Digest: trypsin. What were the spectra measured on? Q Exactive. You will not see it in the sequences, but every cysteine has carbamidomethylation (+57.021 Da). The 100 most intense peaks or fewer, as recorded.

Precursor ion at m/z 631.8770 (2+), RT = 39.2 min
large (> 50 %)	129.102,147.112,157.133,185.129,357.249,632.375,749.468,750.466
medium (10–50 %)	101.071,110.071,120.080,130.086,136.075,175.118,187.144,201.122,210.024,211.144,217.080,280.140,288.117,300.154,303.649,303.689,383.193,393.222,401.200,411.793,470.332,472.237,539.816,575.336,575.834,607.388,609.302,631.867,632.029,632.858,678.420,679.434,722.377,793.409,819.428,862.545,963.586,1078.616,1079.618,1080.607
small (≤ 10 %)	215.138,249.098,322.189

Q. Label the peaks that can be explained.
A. Imm-H 110.071 | y1-H2O 129.102 | y1-NH3 130.086 | y1 147.112 | a2 157.133 | b2 185.129 | internal-TI-CO 187.144 | internal-LP 211.144 | internal-TI 215.138 | internal-DT 217.080 | internal-AAH 280.140 | internal-ADT 288.117 | b3 300.154 | y3 357.249 | b4-H2O 383.193 | internal-IAAH 393.222 | b4 401.200 | y4 470.332 | y10^2 539.816 | y11^2 575.336 | y11^2 M+1 575.834 | y5 607.388 | y6 678.420 | y7 749.468 | y7 M+1 750.466 | b8 793.409 | y8 862.545 | y9 963.586 | y10 1078.616 | y10 M+1 1079.618

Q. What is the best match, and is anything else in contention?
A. LADTIAAHLPLK 0.99

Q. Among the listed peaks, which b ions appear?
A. b2, b3, b4 and b8.

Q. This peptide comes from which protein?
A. Lon protease (lon, A0AB74DBG3, Burkholderia ubonensis), residues 168 to 179.

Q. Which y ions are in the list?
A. y1, y3, y4, y5, y6, y7, y8, y9, y10 and y11.